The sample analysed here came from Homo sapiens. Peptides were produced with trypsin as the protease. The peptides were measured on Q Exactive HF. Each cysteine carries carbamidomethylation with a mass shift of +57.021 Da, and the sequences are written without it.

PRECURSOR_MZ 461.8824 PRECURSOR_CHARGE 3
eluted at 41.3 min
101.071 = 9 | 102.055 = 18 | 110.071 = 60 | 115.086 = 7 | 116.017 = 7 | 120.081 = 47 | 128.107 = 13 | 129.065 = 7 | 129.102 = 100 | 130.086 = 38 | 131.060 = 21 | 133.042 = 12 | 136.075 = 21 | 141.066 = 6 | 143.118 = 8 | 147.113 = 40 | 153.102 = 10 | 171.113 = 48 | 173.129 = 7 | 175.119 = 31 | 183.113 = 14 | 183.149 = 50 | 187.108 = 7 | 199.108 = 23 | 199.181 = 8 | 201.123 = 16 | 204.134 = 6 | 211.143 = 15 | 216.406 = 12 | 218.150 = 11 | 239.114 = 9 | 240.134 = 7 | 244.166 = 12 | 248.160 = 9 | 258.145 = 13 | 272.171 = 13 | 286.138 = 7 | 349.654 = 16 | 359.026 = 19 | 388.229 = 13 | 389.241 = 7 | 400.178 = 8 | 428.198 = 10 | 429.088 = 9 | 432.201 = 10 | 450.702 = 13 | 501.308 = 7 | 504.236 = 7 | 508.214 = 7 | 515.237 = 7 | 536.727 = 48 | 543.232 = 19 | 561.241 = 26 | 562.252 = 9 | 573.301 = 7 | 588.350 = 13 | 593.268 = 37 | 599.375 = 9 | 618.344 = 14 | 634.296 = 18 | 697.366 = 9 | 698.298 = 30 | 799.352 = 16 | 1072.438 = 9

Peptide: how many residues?
12 residues in total.

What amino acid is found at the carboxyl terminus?
That is arginine (R).

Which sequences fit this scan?
- TPLGDTTHT(+27.99)CPR, 90%

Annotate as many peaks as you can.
{"immonium H": 110.071, "immonium C(cam)": 133.042, "a2": 171.113, "y1": 175.119, "b2": 199.108, "y2": 272.171, "int LGD": 286.138, "y5++": 349.654, "y6++": 400.178, "y11+++": 428.198, "y3": 432.201, "y7++": 450.702, "y8++": 508.214, "y9++": 536.727, "y4-H2O": 543.232, "y4": 561.241, "y10++": 593.268, "y5": 698.298, "y6": 799.352, "y9": 1072.438}